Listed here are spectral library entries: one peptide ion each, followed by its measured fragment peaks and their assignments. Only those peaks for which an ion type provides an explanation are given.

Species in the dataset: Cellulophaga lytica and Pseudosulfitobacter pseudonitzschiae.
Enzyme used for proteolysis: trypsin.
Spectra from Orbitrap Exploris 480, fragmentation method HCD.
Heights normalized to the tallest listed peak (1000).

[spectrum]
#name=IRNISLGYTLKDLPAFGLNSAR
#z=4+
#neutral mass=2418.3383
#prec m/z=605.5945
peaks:
120.081  1000 [F immonium]; 136.076  99 [Y immonium]; 141.102  36 [internal PA-CO]; 143.118  104 [internal LG-CO]; 169.097  49 [internal PA]
171.113  54 [internal LG]; 175.119  66 [y1]; 177.102  19 [internal FG-CO]; 205.097  48 [internal FG]; 246.157  42 [y2]
280.662  31 [y5^2]; 316.168  29 [internal PAF]; 333.189  162 [y3]; 382.706  102 [y7^2]; 384.234  20 [b3]
397.207  22 [internal DLPA]; 429.219  19 [y4-H2O]; 430.204  109 [y4-NH3]; 447.231  751 [y4]; 466.753  21 [y9^2]
469.323  18 [a4]; 497.320  63 [b4]; 509.784  19 [b9^2]; 543.291  21 [y5-NH3]; 560.316  263 [y5]
566.342  35 [b5-H2O]; 584.351  102 [b5]; 599.321  28 [y6-H2O]; 600.316  116 [y6-NH3]; 601.083  19 [prec-H2O^4]
617.337  938 [y6]; 678.894  55 [b12-H2O^2]; 687.891  373 [b12^2]; 697.436  126 [b6]; 735.435  35 [b13-H2O^2]
744.433  512 [b13^2]; 747.381  25 [y7-NH3]; 754.457  123 [b7]; 764.407  292 [y7]; 792.961  22 [b14^2]
819.468  28 [b15-H2O^2]; 828.479  407 [b15^2]; 835.445  96 [y8]; 861.961  20 [y16^2]; 902.022  30 [b16^2]
917.523  144 [b8]; 921.510  25 [b17-H2O^2]; 930.525  104 [b17^2]; 932.492  68 [y9]; 1000.556  19 [b9-H2O]
1018.571  95 [b9]; 1103.659  50 [a10]; 1131.655  203 [b10]; 1160.616  24 [y11]; 1259.748  22 [b11]
Match confidence: very strong

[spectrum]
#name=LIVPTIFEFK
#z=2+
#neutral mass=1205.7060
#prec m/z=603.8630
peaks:
120.081  19 [F immonium]; 129.102  16 [y1-H2O]; 147.113  19 [y1]; 169.133  22 [internal VP-CO]; 171.113  15 [internal PT-CO]
181.098  16 [internal PT-H2O]; 197.129  16 [internal VP]; 199.107  47 [internal PT]; 199.181  687 [a2]; 227.175  820 [b2]
277.118  22 [internal FE]; 280.165  10 [internal VPT-H2O]; 294.182  103 [y2]; 298.178  13 [internal VPT]; 312.191  43 [internal PTI]
326.244  48 [b3]; 390.203  24 [internal IFE]; 405.213  40 [y3-H2O]; 423.225  66 [y3]; 432.238  12 [y7-H2O^2]
441.242  396 [y7^2]; 459.261  48 [internal PTIF]; 490.775  55 [y8^2]; 570.292  184 [y4]; 588.303  121 [internal PTIFE]
683.375  104 [y5]; 735.368  50 [internal PTIFEF]; 766.417  17 [y6-H2O]; 784.424  162 [y6]; 863.473  41 [y7-H2O]
881.478  1000 [y7]; 962.529  12 [y8-H2O]; 980.547  325 [y8]; 1093.640  18 [y9]
Match confidence: very strong

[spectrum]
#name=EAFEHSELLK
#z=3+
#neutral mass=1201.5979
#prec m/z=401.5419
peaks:
102.055  96 [a1]; 110.071  171 [H immonium]; 120.081  1000 [F immonium]; 129.102  544 [y1-H2O]; 130.086  307 [y1-NH3]
147.113  567 [y1]; 173.091  90 [a2]; 183.077  159 [b2-H2O]; 187.144  51 [y3^2]; 242.186  73 [y2-H2O]
260.197  442 [y2]; 330.163  46 [internal SEL]; 334.848  59 [y8^3]; 354.706  42 [y6-H2O^2]; 363.711  302 [y6^2]
373.282  266 [y3]; 414.176  61 [internal FEH]; 419.227  476 [y7-H2O^2]; 428.233  188 [y7^2]; 467.225  56 [internal HSEL]
492.760  55 [y8-H2O^2]; 501.766  339 [y8^2]; 537.285  48 [y9^2]; 589.357  247 [y5]; 726.418  186 [y6]
855.455  57 [y7]
Match confidence: very strong

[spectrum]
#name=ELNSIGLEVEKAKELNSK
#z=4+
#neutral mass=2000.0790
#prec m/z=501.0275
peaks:
102.055  214 [a1]; 129.102  721 [y1-H2O]; 130.086  142 [y1-NH3]; 147.113  300 [y1]; 215.139  280 [a2]
225.123  100 [b2-H2O]; 243.134  88 [b2]; 339.168  127 [b3-H2O]; 426.200  110 [b4-H2O]; 459.276  98 [y8^2]
482.270  314 [y13^3]; 514.795  79 [y9-H2O^2]; 523.797  140 [y9^2]; 573.330  411 [y10^2]; 590.310  68 [y5]
628.852  206 [y11-H2O^2]; 629.338  217 [y11-NH3^2]; 637.851  692 [y11^2]; 694.391  144 [y12^2]; 713.902  82 [y13-H2O^2]
714.392  111 [y13-NH3^2]; 718.406  77 [y6]; 722.905  1000 [y13^2]; 779.452  87 [y14^2]; 779.948  94 [y14^2 iso1]
789.446  154 [y7]; 917.539  85 [y8]
Match confidence: very strong